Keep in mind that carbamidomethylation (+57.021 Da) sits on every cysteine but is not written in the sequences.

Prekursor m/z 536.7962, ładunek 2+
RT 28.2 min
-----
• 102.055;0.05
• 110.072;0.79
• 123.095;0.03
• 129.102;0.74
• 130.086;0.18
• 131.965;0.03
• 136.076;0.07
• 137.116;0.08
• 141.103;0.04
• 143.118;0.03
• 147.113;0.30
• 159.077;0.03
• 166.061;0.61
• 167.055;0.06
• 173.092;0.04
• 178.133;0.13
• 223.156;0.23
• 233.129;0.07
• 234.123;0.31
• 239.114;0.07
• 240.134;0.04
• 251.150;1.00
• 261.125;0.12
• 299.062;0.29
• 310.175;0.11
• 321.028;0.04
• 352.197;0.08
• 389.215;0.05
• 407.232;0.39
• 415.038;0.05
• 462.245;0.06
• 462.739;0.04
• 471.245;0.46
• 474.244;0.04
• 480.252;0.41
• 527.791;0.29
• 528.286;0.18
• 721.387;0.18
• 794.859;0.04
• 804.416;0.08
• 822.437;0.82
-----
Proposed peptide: not identified

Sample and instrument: Species: Homo sapiens. Sample details: material: formalin-fixed paraffin-embedded tumor tissue; clinical group: diffuse large B-cell lymphoma; mixed: patient tumor and super-SILAC cell line standard; extract: tryptic peptides, strong anion exchange fractionation. The proteins were cleaved with trypsin. Method used for fragmentation: HCD.